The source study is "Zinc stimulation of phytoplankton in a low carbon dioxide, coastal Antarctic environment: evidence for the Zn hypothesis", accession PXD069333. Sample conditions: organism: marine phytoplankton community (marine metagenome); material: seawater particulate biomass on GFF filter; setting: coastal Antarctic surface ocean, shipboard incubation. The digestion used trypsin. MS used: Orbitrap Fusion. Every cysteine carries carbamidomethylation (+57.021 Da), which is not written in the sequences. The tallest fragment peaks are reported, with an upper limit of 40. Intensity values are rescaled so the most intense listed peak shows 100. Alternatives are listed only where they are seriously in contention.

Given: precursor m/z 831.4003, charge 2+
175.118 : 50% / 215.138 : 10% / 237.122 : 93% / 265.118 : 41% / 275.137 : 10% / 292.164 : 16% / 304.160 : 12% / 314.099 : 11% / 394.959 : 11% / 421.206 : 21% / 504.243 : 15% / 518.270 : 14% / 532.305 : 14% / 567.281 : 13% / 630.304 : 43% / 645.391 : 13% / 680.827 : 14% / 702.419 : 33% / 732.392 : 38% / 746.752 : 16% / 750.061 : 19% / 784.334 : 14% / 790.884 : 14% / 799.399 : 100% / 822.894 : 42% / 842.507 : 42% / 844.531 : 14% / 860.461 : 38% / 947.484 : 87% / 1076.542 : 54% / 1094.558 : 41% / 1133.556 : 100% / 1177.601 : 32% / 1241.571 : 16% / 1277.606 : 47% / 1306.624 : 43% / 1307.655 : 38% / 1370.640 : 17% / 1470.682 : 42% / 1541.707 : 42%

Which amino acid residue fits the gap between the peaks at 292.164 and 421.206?
The observed gap, 129.042, agrees with the residue mass of glutamate (E), 129.043.

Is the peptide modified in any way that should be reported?
Yes, it bears oxidation on M4.

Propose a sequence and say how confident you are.
KYEM[Oxidation]FSQTLQQSR (prob. 99%)

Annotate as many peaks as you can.
175.118  y1+
275.137  b2-NH3+
292.164  b2+
421.206  b3+
504.243  b4-CH4SO+
518.270  y4+
732.392  y6+
784.334  b6-H2O+
799.399  precursor-CH4SO++
822.894  precursor-NH3++
860.461  y7+
947.484  y8+
1076.542  y9-H2O+
1094.558  y9+
1241.571  y10+
1370.640  y11+
1470.682  b12-NH3+

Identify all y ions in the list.
y1, y4, y6, y7, y8, y9, y10 and y11.

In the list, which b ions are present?
b2 and b3.

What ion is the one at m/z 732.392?
For m/z 732.392, the assignment is y6+: the last 6 residues (TLQQSR), charge 1+.

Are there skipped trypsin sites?
Uncut after K1; total 1.